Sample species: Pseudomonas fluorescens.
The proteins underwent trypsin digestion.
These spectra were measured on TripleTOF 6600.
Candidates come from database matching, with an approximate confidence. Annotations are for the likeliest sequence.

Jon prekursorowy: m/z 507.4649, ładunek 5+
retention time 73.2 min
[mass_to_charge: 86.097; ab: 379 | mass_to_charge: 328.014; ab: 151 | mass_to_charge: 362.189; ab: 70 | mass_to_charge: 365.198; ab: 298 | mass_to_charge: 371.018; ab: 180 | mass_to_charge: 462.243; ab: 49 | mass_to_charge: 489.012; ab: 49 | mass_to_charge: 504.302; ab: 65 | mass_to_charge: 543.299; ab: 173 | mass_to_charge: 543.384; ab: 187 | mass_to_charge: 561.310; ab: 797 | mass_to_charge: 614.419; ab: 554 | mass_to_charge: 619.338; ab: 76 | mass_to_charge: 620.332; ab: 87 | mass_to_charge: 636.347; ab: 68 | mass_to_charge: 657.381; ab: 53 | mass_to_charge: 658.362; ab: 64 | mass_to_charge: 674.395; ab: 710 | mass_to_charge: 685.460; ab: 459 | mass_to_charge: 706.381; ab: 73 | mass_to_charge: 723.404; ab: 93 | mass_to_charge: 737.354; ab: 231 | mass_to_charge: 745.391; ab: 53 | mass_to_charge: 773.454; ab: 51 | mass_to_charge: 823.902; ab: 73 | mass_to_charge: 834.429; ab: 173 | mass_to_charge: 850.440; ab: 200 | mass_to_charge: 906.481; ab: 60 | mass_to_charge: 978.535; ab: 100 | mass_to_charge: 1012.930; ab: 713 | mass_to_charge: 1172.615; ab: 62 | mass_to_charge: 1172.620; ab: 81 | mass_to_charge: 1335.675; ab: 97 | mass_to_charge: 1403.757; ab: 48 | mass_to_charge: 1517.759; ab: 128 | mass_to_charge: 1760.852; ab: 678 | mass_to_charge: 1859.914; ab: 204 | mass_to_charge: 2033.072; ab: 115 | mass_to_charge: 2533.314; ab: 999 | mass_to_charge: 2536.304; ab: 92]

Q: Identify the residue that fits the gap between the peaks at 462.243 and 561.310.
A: The gap comes to 99.067. The residue that fits is valine (V), residue mass 99.068.

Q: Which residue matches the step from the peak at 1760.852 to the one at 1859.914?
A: The gap comes to 99.062. The residue that fits is valine (V), residue mass 99.068.

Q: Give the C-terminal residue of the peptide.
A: The residue is arginine (R).

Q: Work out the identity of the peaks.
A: 86.097 -> immonium L/I, 365.198 -> b3, 462.243 -> b4, 543.299 -> b5-H2O, 561.310 -> b5, 636.347 -> y12^2, 657.381 -> b6-NH3, 674.395 -> b6, 737.354 -> y7, 773.454 -> b7, 823.902 -> y15^2, 850.440 -> y8, 978.535 -> y9, 1172.615 -> y11, 1517.759 -> y14, 1760.852 -> y16, 1859.914 -> y17

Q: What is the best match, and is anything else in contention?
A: QHVPVLVNEDMVGHKLGEFAGTR
Probability: 0.99

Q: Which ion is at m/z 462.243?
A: The peak at m/z 462.243 belongs to b4, i.e. the first 4 residues (QHVP), charge 1+.

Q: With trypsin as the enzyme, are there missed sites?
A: 1 found, after K15.

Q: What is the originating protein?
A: Small ribosomal subunit protein uS19 (rpsS, Q3K5Z2), residues 56 to 78.